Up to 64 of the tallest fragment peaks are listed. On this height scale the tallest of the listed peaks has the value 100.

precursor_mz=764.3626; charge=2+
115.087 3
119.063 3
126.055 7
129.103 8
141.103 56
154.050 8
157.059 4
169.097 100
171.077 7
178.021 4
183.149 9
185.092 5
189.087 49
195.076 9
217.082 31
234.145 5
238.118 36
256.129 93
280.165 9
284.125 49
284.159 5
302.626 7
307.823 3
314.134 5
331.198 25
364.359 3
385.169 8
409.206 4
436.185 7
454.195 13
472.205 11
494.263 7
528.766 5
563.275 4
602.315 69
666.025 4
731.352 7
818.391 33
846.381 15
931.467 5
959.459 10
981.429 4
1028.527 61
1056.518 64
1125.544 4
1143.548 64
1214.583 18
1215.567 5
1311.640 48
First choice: SEPASPIS[+27.9949]EPSSPSK
Reliability: probable
Molecular formula: C64H102N16O27
Monoisotopic mass: 1526.7100 Da
Explained intensity: 74%
Bonds covered: 10 of 14
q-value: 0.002
Residues whose order the peaks leave open: S1-E2, P10-S12, S14-K15
Peak assignments: {"129.103": "y1-18", "141.103": "internal PA-28", "169.097": "internal PA", "185.092": "internal SP", "189.087": "a2", "217.082": "b2", "234.145": "y2", "238.118": "internal PAS-18", "256.129": "internal PAS", "314.134": "b3", "331.198": "y3", "385.169": "b4", "454.195": "b5-18", "472.205": "b5", "528.766": "y10^2", "563.275": "y11-18^2", "602.315": "y6", "731.352": "y7", "846.381": "y8", "959.459": "y9", "1056.518": "y10", "1125.544": "y11-18", "1143.548": "y11", "1214.583": "y12", "1311.640": "y13"}

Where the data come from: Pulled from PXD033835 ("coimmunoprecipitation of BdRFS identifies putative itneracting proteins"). The sample derives from Brachypodium distachyon. Sample conditions: material: leaf; health: healthy; extract: co-immunoprecipitation eluate, in-gel trypsin digest. The peptides result from digestion with trypsin. Spectrometer: Q Exactive HF. Fragment m/z values are singly charged equivalents where a charge could be assigned, and as recorded otherwise.